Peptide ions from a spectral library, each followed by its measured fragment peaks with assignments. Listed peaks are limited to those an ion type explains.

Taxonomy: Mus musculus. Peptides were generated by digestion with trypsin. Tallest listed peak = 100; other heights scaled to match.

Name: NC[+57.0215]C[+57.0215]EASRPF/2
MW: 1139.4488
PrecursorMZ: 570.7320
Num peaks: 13
120.080 9 Imm-F
133.043 27 Imm-C(cam)
247.084 8 a2
258.055 10 b2-NH3
263.139 31 y2
275.081 32 b2
419.240 12 y3
435.106 8 b3
506.273 39 y4
577.309 57 y5
688.337 14 y6-H2O
706.353 57 y6
866.381 100 y7
Probability: 99%

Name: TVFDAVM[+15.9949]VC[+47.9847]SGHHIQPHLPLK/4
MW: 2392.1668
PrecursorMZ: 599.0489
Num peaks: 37
101.071 9 Imm-Q
110.072 8 Imm-H
120.081 49 Imm-F
129.102 16 y1-H2O
130.087 3 y1-NH3
147.113 8 y1
159.077 3 int(DA-CO)
173.128 100 a2
183.112 3 b2-H2O
183.148 4 int(LP-CO)
187.071 3 int(DA)
201.123 22 b2
211.144 7 int(LP)
219.116 5 int(VM[+15.9949]-CO)
235.109 8 int(FD-CO)
247.110 4 int(VM[+15.9949])
251.149 5 int(HI)
263.102 20 int(FD)
286.137 4 int(DAV)
318.147 4 int(AVM[+15.9949])
334.139 16 int(FDA)
339.239 3 y3-H2O
348.202 3 int(PHL)
357.249 32 y3
470.332 5 y4
610.352 3 y10++
638.862 6 y11++
682.381 8 y12++
704.447 14 y6
757.879 12 y13++
758.377 13 y13++ isotope
807.416 9 y14++
815.476 3 y7-NH3
832.502 4 y7
880.928 7 y15++
945.592 4 y8
1082.636 4 y9
Probability: 90%

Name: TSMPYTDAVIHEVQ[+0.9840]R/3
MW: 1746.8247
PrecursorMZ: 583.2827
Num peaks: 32
104.053 100 Imm-M
110.072 49 Imm-H
136.076 69 Imm-Y
143.117 10 int(AV-CO)
161.092 30 a2
171.076 21 b2-H2O
171.112 12 int(AV)
175.119 39 y1
189.087 47 b2
233.128 92 int(PY-CO)
261.123 41 int(PY)
288.118 10 int(TDA)
304.163 11 y2
335.168 13 y5++
387.187 10 int(TDAV)
403.233 14 y3
476.763 10 y8++
476.907 28 y12+++
532.272 22 y4
534.273 10 y9++
548.231 17 int(PYTDA)
647.302 13 int(PYTDAV)
666.332 33 y11++
669.331 62 y5
705.852 11 y12-H2O++
714.857 51 y12++
782.415 63 y6
881.484 27 y7
952.523 24 y8
1067.552 26 y9
1168.596 43 y10
1331.651 16 y11
Probability: 99%